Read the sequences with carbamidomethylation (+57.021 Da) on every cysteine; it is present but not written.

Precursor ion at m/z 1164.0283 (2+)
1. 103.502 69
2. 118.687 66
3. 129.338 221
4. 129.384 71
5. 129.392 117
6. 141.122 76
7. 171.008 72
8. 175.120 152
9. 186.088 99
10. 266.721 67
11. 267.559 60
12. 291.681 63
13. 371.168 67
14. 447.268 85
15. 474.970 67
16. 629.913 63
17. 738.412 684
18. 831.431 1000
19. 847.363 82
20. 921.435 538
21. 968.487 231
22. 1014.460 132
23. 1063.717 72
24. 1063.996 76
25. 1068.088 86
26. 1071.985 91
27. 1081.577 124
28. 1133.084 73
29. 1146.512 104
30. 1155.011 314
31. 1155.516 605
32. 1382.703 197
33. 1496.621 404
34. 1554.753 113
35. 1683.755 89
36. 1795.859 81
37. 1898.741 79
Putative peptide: NANADGTEGDTAELHPASESGKR (confidence 99%)
Formula: C92H147N31O40
Theoretical neutral mass: 2326.0422 Da
Precursor error: -0.0 ppm
Matched intensity: 57%
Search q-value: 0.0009
Protein: Uncharacterized protein (AXG93_2265s1120, A0A176WDM4)
Position in protein: 102-124
Precursor neutral mass: 2326.042 Da
Order not fixed by the main ion series: N1-A2, G6-E8, G9-D10, T11-E13, P16-E19, S20-K22
Explained peaks:
m/z 175.120: y1+
m/z 447.268: y4+
m/z 831.431: y8+
m/z 968.487: y9+
m/z 1081.577: y10+
m/z 1382.703: y13+
m/z 1554.753: y15+
m/z 921.435: y18++
m/z 1014.460: y20++
m/z 186.088: b2+
m/z 371.168: b4+
m/z 1496.621: b15+
m/z 1155.516: p-NH3++

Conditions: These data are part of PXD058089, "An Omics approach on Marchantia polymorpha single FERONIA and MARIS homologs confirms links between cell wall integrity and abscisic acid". The specimen is from Marchantia polymorpha. Conditions of this sample: run type: fraction series; material: thallus with rhizoids; pooled conditions: Tak-1, Tak-2, Mpfer-1, Mpmri-1; extract: strong cation exchange fractionation; fraction: SCX fraction 7. Peptides were generated by digestion with trypsin. Tandem mass spectra were obtained on Q Exactive Plus by means of HCD fragmentation.